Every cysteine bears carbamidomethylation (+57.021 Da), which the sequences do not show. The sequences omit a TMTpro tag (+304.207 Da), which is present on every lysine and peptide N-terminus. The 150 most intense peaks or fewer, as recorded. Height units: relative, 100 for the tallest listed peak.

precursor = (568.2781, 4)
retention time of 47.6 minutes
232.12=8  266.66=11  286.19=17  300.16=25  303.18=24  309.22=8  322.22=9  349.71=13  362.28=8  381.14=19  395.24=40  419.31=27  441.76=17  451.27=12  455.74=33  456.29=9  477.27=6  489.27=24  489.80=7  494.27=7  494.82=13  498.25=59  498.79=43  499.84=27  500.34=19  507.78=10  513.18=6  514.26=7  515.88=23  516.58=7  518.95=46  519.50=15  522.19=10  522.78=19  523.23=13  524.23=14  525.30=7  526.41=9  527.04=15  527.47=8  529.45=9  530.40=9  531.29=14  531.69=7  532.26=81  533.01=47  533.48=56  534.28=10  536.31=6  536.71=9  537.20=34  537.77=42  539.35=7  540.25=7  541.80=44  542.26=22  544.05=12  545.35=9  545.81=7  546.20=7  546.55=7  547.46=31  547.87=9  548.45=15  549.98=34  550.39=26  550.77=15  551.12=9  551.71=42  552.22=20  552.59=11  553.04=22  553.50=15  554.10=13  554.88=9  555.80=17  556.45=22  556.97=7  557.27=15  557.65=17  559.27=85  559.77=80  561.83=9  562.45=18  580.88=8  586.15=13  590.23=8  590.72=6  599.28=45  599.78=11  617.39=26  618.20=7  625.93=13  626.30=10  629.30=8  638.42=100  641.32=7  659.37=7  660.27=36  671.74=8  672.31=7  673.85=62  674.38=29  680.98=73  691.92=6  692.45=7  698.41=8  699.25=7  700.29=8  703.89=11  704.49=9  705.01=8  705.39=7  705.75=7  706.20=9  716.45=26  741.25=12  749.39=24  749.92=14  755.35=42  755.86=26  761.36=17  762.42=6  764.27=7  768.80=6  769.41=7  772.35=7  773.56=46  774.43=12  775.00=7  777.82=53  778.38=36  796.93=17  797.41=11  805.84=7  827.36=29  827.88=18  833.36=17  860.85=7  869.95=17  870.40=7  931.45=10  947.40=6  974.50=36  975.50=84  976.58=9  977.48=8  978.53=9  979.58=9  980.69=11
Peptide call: NPTVGHYSDAYTQHYGR 0.99
Calculated monoisotopic mass: 2269.0837 Da
Intensity explained: 31%
Cleavages seen: 14 of 16
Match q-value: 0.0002
Taxon: Streptomyces formicae
Stretches of unproven order: P2-T3, G16-R17
Annotation: 232.12 -> y2, 395.24 -> y3, 419.31 -> b1, 455.74 -> b6++, 498.25 -> y8++, 514.26 -> y4-H2O, 532.26 -> y4, 555.80 -> y9++, 580.88 -> b8++, 599.28 -> y10++, 617.39 -> b3, 618.20 -> b3 isotope, 638.42 -> b9++, 660.27 -> y5, 673.85 -> b10++, 680.98 -> y11++, 698.41 -> b4-H2O, 716.45 -> b4, 749.39 -> y12++, 755.35 -> b11++, 761.36 -> y6, 762.42 -> y6 isotope, 773.56 -> b5, 774.43 -> b5 isotope, 777.82 -> y13++, 827.36 -> y14++, 869.95 -> b13++

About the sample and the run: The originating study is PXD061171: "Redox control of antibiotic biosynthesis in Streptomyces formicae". Organism of origin: Streptomyces formicae. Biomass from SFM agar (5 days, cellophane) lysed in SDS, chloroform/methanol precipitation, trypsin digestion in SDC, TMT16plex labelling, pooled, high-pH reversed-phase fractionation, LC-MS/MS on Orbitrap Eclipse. Recorded for this sample: material: whole-cell biomass; medium: SFM agar; time: 5 days growth. Digestion of the proteins employed trypsin. Instrument: Orbitrap Eclipse; fragmentation: CID. Low-resolution MS/MS; allow 0.5 m/z on fragment masses.